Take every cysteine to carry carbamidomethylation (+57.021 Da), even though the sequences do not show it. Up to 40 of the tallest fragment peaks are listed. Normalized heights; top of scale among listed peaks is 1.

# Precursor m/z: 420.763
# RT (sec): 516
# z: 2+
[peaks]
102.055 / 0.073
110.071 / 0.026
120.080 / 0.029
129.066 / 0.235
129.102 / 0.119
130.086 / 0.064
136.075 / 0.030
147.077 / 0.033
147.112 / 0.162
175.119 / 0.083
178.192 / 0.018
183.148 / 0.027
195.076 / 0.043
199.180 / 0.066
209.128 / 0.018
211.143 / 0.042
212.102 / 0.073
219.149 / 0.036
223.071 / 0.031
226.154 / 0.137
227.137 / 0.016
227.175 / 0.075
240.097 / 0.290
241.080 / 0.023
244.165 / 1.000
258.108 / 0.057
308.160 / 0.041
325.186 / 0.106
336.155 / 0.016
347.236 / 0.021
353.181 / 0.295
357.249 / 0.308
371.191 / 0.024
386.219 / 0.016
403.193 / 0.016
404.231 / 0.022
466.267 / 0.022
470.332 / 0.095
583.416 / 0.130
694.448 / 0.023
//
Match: EQLLLPK (prob. 0.99)
Cleavages seen: 5 of 6 | Observed mass: 839.511 Da | Order not shown by the fragments: E1-Q2
Annotated peaks: 147.112 y1, 244.165 y2, 357.249 y3, 470.332 y4, 583.416 y5, 258.108 b2, 371.191 b3, 129.102 y1-H2O, 130.086 y1-NH3, 226.154 y2-H2O, 227.137 y2-NH3, 694.448 y6-NH3, 240.097 b2-H2O, 241.080 b2-NH3, 353.181 b3-H2O, 466.267 b4-H2O, 102.055 a1, 183.148 int. LP-CO, 199.180 int. LL-CO, 211.143 int. LP, 227.175 int. LL

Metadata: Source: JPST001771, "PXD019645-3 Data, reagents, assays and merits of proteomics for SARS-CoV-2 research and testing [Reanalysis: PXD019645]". Recorded for this sample: material: cells. Protein digestion was performed with trypsin. MS used: Orbitrap Fusion Lumos.